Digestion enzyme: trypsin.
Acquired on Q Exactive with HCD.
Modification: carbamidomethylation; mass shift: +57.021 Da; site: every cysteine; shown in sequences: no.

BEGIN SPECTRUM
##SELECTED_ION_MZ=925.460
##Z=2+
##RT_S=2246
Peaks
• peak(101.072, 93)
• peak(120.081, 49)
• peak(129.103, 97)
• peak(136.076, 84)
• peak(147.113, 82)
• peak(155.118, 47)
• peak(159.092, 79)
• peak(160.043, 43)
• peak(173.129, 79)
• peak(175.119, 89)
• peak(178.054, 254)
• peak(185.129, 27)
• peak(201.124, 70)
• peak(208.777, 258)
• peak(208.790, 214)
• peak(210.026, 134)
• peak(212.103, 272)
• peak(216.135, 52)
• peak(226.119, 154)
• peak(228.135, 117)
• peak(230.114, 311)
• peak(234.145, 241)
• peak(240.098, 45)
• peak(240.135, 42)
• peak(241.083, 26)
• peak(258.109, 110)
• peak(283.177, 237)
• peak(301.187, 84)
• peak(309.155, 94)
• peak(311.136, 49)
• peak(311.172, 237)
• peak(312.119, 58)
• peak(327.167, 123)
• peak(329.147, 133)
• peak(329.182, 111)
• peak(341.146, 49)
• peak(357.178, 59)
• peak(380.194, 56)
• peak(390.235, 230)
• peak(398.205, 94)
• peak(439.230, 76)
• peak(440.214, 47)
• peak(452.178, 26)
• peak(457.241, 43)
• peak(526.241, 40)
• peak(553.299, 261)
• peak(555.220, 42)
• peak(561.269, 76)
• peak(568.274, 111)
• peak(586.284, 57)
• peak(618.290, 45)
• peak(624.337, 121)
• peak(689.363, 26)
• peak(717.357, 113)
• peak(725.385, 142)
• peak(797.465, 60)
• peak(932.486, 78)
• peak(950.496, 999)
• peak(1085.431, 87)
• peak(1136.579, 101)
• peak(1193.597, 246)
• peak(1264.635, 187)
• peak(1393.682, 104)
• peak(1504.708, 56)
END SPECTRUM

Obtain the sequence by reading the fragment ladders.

The precursor m/z of 925.460 at charge 2+ translates to a neutral mass of 1848.905 Da.

y ladder (C-terminus first), start = water + proton (19.018):
y1 147.113: +128.095 = K
y2 234.145: +87.032 = S
y(n) 390.235: +156.090 = a gap that could be R, or G + V
y(n) 553.299: +163.064 = Y
y(n) 624.337: +71.038 = A
y(n) 725.385: +101.048 = T
y(n) 950.496: +225.111 = a gap that could be P + Q
y(n) 1136.579: +186.083 = W
y(n) 1193.597: +57.018 = G
y(n) 1264.635: +71.038 = A
y(n) 1393.682: +129.047 = E
MH+ exceeds the last y ion by 456.23, corresponding to unidentified residues

Series: b; read from: N-terminus; start: a proton (1.007):
b(n) 230.114: +229.107 = a gap that could be Q + T
b(n) 329.182: +99.068 = V
b(n) 457.241: +128.059 = Q
b(n) 586.284: +129.043 = E

These steps get as far as [gap 229.107]VQEAGW[gap 225.111]TAY[gap 156.090]SK, leaving the gaps open.

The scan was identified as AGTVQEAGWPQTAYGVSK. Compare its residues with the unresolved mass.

The gap of 229.107 is AGT, calculated 229.106.
The gap of 225.111 is PQ, calculated 225.111.
The gap of 156.090 is GV, calculated 156.090.
Total: 1848.901 Da calculated, 1848.905 Da from the precursor.

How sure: high, 99%
Ion assignments: [(147.113, "y1"), (234.145, "y2"), (390.235, "y4"), (553.299, "y5"), (624.337, "y6"), (725.385, "y7"), (950.496, "y9"), (1136.579, "y10"), (1193.597, "y11"), (1264.635, "y12"), (1393.682, "y13"), (230.114, "b3"), (329.182, "b4"), (457.241, "b5"), (586.284, "b6"), (129.103, "y1-H2O"), (216.135, "y2-H2O"), (932.486, "y9-H2O"), (1504.708, "y14-NH3"), (212.103, "b3-H2O"), (311.172, "b4-H2O"), (439.230, "b5-H2O"), (440.214, "b5-NH3"), (568.274, "b6-H2O"), (101.072, "a2"), (301.187, "a4"), (173.129, "internal TV-CO"), (201.124, "internal TV"), (226.119, "internal PQ"), (228.135, "internal VQ"), (240.098, "internal QE-H2O"), (258.109, "internal QE"), (309.155, "internal PQT-H2O"), (311.136, "internal QEA-H2O"), (327.167, "internal PQT"), (329.147, "internal QEA"), (357.178, "internal VQE"), (398.205, "internal PQTA"), (561.269, "internal PQTAY"), (618.290, "internal PQTAYG"), (136.076, "imm. Y"), (159.092, "imm. W")]